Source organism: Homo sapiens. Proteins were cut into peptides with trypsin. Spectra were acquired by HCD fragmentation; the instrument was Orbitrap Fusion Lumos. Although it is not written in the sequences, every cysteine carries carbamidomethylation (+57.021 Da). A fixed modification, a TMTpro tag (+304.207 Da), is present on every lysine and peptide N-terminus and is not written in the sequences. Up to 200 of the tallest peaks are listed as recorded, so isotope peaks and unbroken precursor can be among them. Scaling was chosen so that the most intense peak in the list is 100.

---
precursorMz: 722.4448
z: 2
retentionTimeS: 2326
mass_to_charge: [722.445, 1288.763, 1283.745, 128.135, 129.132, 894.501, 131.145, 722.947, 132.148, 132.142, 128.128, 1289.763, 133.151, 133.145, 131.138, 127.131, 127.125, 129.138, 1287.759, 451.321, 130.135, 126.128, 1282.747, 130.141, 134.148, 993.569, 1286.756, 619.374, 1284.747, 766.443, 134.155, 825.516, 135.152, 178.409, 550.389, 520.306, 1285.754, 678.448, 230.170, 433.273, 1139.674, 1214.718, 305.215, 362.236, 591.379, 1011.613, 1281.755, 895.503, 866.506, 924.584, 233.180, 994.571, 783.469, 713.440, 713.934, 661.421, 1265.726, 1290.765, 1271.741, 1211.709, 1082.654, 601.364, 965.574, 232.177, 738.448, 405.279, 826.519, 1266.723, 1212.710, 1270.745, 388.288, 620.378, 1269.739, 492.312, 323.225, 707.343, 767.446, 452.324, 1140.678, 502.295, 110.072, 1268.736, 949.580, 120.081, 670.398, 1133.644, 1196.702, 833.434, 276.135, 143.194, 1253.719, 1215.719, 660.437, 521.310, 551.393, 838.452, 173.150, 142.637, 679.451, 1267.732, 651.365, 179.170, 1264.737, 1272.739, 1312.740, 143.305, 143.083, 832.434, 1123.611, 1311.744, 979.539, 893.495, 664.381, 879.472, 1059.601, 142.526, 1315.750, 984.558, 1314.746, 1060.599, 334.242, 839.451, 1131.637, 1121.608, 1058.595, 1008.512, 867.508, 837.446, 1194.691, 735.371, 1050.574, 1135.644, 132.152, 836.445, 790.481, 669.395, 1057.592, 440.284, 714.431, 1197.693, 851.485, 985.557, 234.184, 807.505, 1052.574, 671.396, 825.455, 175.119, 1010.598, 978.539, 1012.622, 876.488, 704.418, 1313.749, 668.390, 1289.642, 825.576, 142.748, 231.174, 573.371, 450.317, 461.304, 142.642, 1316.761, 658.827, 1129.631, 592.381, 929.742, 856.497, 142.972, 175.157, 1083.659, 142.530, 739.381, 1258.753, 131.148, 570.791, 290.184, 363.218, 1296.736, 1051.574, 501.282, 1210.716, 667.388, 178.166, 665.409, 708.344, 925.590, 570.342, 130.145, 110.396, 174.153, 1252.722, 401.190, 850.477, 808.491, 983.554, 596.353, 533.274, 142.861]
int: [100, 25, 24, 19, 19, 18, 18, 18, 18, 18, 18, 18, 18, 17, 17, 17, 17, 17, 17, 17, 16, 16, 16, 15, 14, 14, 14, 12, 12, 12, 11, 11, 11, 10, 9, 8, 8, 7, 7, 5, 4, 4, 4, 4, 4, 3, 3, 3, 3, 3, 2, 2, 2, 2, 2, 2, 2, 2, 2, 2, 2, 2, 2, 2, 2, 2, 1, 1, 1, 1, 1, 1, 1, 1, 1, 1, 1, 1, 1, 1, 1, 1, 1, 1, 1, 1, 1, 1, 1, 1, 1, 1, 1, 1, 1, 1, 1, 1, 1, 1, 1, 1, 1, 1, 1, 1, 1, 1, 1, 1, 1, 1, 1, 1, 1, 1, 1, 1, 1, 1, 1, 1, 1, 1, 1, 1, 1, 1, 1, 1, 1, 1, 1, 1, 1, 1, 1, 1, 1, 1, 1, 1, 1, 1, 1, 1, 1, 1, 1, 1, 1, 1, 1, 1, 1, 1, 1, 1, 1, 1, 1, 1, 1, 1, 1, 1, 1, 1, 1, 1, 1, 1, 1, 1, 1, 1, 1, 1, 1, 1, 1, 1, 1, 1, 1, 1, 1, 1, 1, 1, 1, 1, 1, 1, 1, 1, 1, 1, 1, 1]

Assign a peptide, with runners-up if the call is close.
GASVFQVK
Probability: 99%

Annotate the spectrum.
120.081 → F immonium
126.128 → reporter
127.125 → reporter
127.131 → reporter
128.128 → reporter
128.135 → reporter
129.132 → reporter
129.138 → reporter
130.135 → reporter
130.141 → reporter
130.145 → reporter
131.138 → reporter
131.145 → reporter
131.148 → reporter
132.142 → reporter
132.148 → reporter
132.152 → reporter
133.145 → reporter
133.151 → reporter
134.148 → reporter
134.155 → reporter
135.152 → reporter
276.135 → internal FQ
305.215 → whole tag
334.242 → a1
362.236 → b1
405.279 → a2
433.273 → b2
451.321 → y1
452.324 → y1 13C
492.312 → a3
502.295 → b3-H2O
520.306 → b3
521.310 → b3 13C
550.389 → y2
551.393 → y2 13C
591.379 → a4
592.381 → a4 13C
601.364 → b4-H2O
619.374 → b4
620.378 → b4 13C
660.437 → y3-H2O
661.421 → y3-NH3
678.448 → y3
679.451 → y3 13C
713.440 → precursor-H2O++
722.445 → precursor++
722.947 → precursor++ 13C
738.448 → a5
766.443 → b5
767.446 → b5 13C
807.505 → y4-H2O
808.491 → y4-NH3
825.516 → y4
826.519 → y4 13C
866.506 → a6
867.508 → a6 13C
876.488 → b6-H2O
894.501 → b6
895.503 → b6 13C
924.584 → y5
925.590 → y5 13C
965.574 → a7
993.569 → b7
994.571 → b7 13C
1011.613 → y6
1012.622 → y6 13C
1082.654 → y7
1083.659 → y7 13C

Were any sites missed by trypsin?
Count: 0.